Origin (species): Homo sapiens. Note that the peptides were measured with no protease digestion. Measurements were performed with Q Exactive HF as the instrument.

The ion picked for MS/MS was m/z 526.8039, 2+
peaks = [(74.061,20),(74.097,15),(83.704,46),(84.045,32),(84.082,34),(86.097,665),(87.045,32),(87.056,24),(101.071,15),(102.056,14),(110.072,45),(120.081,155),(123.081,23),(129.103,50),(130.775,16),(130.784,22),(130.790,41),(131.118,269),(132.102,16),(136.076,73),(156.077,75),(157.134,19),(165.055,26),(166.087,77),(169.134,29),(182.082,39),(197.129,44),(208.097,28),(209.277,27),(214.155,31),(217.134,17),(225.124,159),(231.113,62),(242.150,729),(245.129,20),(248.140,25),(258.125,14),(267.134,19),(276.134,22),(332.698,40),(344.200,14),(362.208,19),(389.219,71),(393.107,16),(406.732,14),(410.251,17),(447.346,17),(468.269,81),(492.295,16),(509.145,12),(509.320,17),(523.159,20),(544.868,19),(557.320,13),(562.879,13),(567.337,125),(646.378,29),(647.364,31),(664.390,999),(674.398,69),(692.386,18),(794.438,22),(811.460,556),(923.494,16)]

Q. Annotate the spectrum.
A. {"664.390": "y6", "242.150": "b2", "86.097": "L/I immonium", "811.460": "y7", "225.124": "b2-NH3", "120.081": "F immonium", "567.337": "y5", "468.269": "y4", "156.077": "y1", "389.219": "b3", "110.072": "H immonium", "197.129": "internal PV", "332.698": "y6^2+", "84.045": "Q-NH3 immonium", "647.364": "y6-NH3", "214.155": "a2", "169.134": "internal PV-CO", "248.140": "internal QF-CO", "794.438": "y7-NH3", "276.134": "internal QF", "245.129": "internal FP", "509.320": "internal PVGRV", "217.134": "internal FP-CO", "410.251": "internal PVGR", "101.071": "Q immonium", "344.200": "internal FPV"}

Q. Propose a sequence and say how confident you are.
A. LQFPVGRVH
Probability correct: 0.99

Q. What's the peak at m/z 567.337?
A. The ion y5 accounts for m/z 567.337: the last 5 residues (VGRVH), charge 1+.

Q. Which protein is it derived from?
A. Histone H2A type 1-B/E (H2AC4, P04908), residues 24 to 32 (shared; other genes: 11).

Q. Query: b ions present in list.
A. b2 and b3.